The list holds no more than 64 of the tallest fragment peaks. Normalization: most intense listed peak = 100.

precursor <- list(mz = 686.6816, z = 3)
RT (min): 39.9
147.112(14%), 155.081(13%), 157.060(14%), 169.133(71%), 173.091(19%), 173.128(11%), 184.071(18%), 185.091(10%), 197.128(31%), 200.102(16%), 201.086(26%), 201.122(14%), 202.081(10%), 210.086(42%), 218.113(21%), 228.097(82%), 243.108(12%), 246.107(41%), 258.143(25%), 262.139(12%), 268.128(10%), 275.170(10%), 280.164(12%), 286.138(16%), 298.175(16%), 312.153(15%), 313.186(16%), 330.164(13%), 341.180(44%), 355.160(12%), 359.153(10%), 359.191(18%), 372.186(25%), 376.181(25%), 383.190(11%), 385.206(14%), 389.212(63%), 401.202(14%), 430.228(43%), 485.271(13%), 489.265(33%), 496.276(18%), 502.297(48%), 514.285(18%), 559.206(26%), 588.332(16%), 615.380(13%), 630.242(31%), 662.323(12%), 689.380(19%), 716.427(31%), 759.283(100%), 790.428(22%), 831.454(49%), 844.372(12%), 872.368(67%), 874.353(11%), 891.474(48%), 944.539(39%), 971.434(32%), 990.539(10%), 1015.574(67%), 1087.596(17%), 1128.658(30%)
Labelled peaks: y1 +K = 147.112; y2 +D = 262.139; y3 +N = 376.181; y4 +L = 489.265; y5 +V = 588.332; y6 +T = 689.380; y7 +T = 790.428; y8 +T = 891.474; y9 +V = 990.539; y10 +P = 1087.596; b4 = 559.206; b5 +A = 630.242; b6 +E = 759.283; b7 +I = 872.368; b8 +V = 971.434; y3-NH3 = 359.153; a7 = 844.372; internal PVT-H2O = 280.164; internal PVT = 298.175
Best hit: (cam)-GC(cam)FHAEIVPVTTTVLNDK (0.45); GC(cam)FH(cam)AEIVPVTTTVLNDK (0.25)
Positional isomers that this scan does not fully resolve.

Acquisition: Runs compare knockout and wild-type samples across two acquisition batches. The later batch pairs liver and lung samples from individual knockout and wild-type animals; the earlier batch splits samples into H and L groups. Protein cleavage by trypsin. The method of fragmentation was HCD.